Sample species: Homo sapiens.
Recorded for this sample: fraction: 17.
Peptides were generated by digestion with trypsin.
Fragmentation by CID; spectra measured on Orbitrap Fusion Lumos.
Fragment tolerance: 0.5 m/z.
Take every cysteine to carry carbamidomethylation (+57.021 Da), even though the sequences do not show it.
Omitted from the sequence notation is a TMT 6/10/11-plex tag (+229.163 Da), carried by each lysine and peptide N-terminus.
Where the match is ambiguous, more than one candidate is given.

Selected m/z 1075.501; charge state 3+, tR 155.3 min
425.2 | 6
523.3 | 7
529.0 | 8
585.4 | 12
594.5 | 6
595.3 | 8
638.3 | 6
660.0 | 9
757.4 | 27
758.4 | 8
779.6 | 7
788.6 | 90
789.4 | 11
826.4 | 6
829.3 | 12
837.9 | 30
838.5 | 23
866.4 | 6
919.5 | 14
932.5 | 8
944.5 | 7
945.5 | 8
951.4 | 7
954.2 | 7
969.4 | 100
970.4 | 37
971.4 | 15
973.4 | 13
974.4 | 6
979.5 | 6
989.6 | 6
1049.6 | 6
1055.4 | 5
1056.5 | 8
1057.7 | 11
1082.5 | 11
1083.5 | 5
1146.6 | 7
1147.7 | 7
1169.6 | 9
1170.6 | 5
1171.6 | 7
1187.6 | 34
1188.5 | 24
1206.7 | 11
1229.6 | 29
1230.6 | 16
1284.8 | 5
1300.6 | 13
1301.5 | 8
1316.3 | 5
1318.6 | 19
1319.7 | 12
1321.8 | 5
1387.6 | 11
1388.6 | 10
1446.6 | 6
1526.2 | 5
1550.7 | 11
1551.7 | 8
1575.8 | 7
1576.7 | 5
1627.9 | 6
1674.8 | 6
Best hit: SYDSGSFTIMQEVYSAFLPDGCDHLR
ID confidence: 99%
Modified residues: only the fixed ones; Formula: C139[13C]4H211N34[15N]O46S2; Theoretical neutral mass: 3223.4793 Da; Explained intensity: 74%; Backbone bonds with an ion: 15 of 25; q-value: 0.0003; Protein: Gem-associated protein 5 (GEMIN5, Q8TEQ6); Position in protein: 1234-1259; Protein's organism: Homo sapiens; Neutral mass: 3223.481 Da; Order taken from the database: S1-D3, S4-S6, T8-I9, P19-D20, G21-D23, H24-R26
Fragment annotation:
y8: 969.4
b12 2+: 788.6
y8 13C: 970.4
b9: 1187.6
b13 2+: 837.9
y10: 1229.6
y6: 757.4
b9 13C: 1188.5
b10: 1318.6
y10 13C: 1230.6
b14 2+: 919.5
y11: 1300.6
b7: 973.4
b10 13C: 1319.7
y13: 1550.7
y9: 1082.5
y12: 1387.6
y12 13C: 1388.6
b9-H2O: 1169.6
b10 2+: 660.0
b8-H2O: 1056.5
y13 13C: 1551.7
y6 13C: 758.4
y11 13C: 1301.5
b3: 595.3
y4-NH3: 523.3
b12: 1575.8
y8-H2O: 951.4
b7 13C: 974.4
b11: 1446.6
b13: 1674.8
b16-H2O 2+: 989.6
b6: 826.4
y3: 425.2
b9-H2O 13C: 1170.6
b12 13C: 1576.7
y9 13C: 1083.5